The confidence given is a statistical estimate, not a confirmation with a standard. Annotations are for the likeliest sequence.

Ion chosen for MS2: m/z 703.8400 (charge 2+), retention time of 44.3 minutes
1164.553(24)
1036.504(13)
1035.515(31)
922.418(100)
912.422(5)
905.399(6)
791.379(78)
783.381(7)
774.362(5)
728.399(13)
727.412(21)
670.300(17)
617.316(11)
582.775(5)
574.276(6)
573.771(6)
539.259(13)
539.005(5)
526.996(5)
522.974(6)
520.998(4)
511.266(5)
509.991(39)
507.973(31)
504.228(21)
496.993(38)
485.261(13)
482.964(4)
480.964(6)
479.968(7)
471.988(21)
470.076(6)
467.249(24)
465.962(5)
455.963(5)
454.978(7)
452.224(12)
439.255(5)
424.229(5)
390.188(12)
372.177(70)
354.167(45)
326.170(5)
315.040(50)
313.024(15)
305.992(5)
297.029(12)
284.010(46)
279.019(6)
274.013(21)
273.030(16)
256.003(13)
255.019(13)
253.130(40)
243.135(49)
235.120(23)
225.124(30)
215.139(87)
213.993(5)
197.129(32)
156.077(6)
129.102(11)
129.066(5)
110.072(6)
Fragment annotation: y1 156.077; y2 253.130; y3 390.188; y4 504.228; y5 617.316; y7 791.379; y8 922.418; y10 1164.553; y10++ 582.775; b2 243.135; b3 372.177; b4 485.261; y2-H2O 235.120; y8-NH3 905.399; y10-H2O++ 573.771; b2-H2O 225.124; b3-H2O 354.167; b4-H2O 467.249; a2 215.139; int(SLNH) 452.224; immonium H 110.072; y10-H2O++ isotope 574.276
Best candidate: EIEIMSSLNHPH
Est. probability: 99%
Competing matches: nothing close
PTMs: none; Intensity explained: 53%; Neutral mass: 1405.665 Da

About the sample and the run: In terms of species, the sample is from Homo sapiens. For these spectra the fragmentation method was HCD.